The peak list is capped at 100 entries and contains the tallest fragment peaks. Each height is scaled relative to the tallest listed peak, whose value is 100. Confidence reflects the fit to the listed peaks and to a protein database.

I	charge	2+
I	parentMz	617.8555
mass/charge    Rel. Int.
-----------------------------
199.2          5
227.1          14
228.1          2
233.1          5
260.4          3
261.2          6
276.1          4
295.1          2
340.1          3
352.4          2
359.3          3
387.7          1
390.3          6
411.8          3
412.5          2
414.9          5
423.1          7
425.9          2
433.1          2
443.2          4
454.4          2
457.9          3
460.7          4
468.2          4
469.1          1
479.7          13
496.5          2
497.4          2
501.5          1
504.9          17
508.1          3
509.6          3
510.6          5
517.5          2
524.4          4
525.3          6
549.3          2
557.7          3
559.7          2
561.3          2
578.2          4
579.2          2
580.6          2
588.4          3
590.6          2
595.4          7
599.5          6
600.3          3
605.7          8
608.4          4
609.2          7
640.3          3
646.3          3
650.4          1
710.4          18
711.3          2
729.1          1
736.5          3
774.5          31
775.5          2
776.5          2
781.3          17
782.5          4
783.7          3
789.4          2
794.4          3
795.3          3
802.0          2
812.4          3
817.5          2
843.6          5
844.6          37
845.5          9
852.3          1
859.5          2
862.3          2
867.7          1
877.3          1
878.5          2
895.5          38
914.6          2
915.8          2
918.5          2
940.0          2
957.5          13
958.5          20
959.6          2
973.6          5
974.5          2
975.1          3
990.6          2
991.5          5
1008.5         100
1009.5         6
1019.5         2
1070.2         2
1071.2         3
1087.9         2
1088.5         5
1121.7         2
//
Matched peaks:
199.2	a2
227.1	b2
340.1	b3
504.9	y9(2+)
524.4	y4
525.3	b5
595.4	y5
640.3	b6
710.4	y6
781.3	y7
782.5	y7+i
794.4	b8-H2O
795.3	b8-NH3
812.4	b8
895.5	y8
957.5	b9-H2O
958.5	b9-NH3
959.6	b9-NH3+i
991.5	y9-NH3
1008.5	y9
1009.5	y9+i
1088.5	b10
1121.7	y10
Top candidate: IIINADATYIK, secure
Modified residues: none; Molecular formula: C57H95N13O17; Calculated monoisotopic mass: 1233.6969 Da; Error: -0.4 ppm; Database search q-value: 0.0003; Residues whose order the peaks leave open: Y9-I10

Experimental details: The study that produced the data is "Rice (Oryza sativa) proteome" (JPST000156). Species: Oryza sativa. Experimental condition: material: undifferentiated cultured cells; extract: tryptic digest. The peptides result from digestion with trypsin. The spectra were recorded on LTQ Orbitrap. Fragment masses are of low resolution, good to about 0.5 m/z.